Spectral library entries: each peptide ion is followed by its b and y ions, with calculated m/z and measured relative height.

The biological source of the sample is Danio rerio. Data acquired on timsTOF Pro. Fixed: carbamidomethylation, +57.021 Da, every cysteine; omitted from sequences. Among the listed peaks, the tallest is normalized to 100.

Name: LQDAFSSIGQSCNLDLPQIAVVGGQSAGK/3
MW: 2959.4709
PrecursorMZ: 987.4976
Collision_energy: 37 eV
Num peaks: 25
242.1499 12 b2
275.1714 49 y3
357.1768 45 b3
362.2034 60 y4
428.2140 37 b4
490.2620 45 y5
547.2834 48 y6
575.2824 67 b5
604.3049 72 y7
606.3408 100 y13^2
662.3144 24 b6
662.8828 48 y14^2
703.3734 61 y8
749.3464 11 b7
776.9383 27 y16^2
802.4418 33 y9
862.4305 43 b8
873.4789 60 y10
919.4520 43 b9
957.4911 67 y19^2
986.5629 13 y11
1047.5105 40 b10
1050.0311 70 y21^2
1134.5426 22 b11
1211.6743 40 y13

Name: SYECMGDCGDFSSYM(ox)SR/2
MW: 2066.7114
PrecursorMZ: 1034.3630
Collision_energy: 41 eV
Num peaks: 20
251.1026 24 b2
262.1510 81 y2
380.1452 100 b3
409.1864 62 y3
540.1759 58 b4
572.2497 52 y4
659.2817 38 y5
671.2164 39 b5
728.2379 19 b6
746.3138 60 y6
843.2648 40 b7
893.3822 10 y7
1003.2954 20 b8
1008.4091 10 y8
1060.3169 18 b9
1065.4305 27 y9
1175.3439 9 b10
1225.4612 20 y10
1340.4882 62 y11
1397.5096 21 y12

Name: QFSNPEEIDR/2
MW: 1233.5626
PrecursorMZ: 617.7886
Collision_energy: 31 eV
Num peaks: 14
276.1343 48 b2
290.1459 20 y2
363.1663 30 b3
403.2299 62 y3
477.2092 29 b4
532.2725 63 y4
574.2620 26 b5
661.3151 21 y5
703.3046 14 b6
758.3679 100 y6
832.3472 9 b7
872.4108 26 y7
945.4312 7 b8
959.4429 37 y8